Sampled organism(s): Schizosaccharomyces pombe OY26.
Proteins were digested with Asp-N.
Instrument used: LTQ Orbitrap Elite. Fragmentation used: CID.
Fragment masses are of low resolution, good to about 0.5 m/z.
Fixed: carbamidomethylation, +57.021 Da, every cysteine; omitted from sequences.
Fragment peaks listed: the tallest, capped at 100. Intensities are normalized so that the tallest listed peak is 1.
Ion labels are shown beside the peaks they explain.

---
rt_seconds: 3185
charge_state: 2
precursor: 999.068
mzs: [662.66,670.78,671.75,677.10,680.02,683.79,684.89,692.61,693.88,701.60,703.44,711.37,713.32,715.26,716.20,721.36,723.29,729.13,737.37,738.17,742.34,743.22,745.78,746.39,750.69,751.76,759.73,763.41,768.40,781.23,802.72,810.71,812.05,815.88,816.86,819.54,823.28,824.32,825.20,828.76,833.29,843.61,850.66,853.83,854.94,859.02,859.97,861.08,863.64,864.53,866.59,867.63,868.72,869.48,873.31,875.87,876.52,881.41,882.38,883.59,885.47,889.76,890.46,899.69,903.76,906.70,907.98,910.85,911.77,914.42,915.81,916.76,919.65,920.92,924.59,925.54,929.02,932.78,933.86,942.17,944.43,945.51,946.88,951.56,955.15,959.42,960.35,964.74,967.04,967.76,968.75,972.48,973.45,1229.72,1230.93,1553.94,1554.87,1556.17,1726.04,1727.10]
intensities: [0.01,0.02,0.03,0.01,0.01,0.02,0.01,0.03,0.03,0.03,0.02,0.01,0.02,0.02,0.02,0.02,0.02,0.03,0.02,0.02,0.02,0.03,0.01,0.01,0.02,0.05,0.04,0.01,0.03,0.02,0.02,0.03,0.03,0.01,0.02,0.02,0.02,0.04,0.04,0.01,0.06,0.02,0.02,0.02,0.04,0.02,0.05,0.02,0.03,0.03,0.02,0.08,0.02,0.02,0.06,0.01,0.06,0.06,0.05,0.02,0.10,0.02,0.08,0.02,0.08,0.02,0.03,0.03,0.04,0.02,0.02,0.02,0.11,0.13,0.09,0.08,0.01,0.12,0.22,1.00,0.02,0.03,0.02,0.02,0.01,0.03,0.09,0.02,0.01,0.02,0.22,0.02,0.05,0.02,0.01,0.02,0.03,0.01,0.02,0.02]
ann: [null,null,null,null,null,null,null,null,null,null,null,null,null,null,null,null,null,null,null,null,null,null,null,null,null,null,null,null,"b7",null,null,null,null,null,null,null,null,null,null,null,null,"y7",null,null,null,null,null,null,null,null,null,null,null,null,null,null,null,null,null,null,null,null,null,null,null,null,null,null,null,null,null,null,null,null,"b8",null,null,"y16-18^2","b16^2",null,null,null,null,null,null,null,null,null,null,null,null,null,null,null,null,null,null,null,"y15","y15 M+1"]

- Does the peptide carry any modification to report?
  No modification to report.

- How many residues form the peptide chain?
  Peptide length = 17 residues.

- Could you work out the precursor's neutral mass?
  Neutral mass: 1996.121 Da; formula: (m/z − 1.00728) × 2.

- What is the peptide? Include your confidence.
  1) DRATPVKRETKHVFLSL 99%

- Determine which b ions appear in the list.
  b7, b8 and b16.

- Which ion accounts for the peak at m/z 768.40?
  m/z 768.40: b7, the first 7 residues (DRATPVK), charge 1+.

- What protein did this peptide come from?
  Probable methionine--tRNA ligase, cytoplasmic (rar1, Q9UUF2), residues 396 to 412.